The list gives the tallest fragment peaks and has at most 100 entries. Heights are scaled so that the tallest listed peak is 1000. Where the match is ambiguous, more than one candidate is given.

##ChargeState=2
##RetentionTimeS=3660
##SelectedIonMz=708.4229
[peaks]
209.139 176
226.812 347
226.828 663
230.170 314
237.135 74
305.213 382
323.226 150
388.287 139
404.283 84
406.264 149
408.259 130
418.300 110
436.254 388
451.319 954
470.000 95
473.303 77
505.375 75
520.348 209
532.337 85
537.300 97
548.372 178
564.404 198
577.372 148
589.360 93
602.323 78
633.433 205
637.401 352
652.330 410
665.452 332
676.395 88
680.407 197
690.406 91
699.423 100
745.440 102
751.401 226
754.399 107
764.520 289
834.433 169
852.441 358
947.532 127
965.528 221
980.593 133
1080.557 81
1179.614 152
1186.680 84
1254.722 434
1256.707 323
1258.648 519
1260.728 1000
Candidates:
1. [+304.2071]-MTDVTIK[+304.2071]	99%
Calculated mass: 1414.8351 Da
Precursor error: -2.7 ppm
Cleavages seen: 6 of 6
Neutral mass: 1414.831 Da
Peak labels: y1 +K[+304.2071] (451.319) | y2 +I (564.404) | y3 +T (665.452) | y4 +V (764.520) | y6 +TD (980.593) | b1 +[+304.2071]-M (436.254) | b2 +T (537.300) | b3 +D (652.330) | b4 +V (751.401) | b5 +T (852.441) | b6 +I (965.528) | b5-H2O (834.433) | a1 (408.259) | p-H2O++ (699.423) | tag ion (305.213)

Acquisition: The protease used was trypsin. Acquisition was done on Orbitrap Fusion Lumos.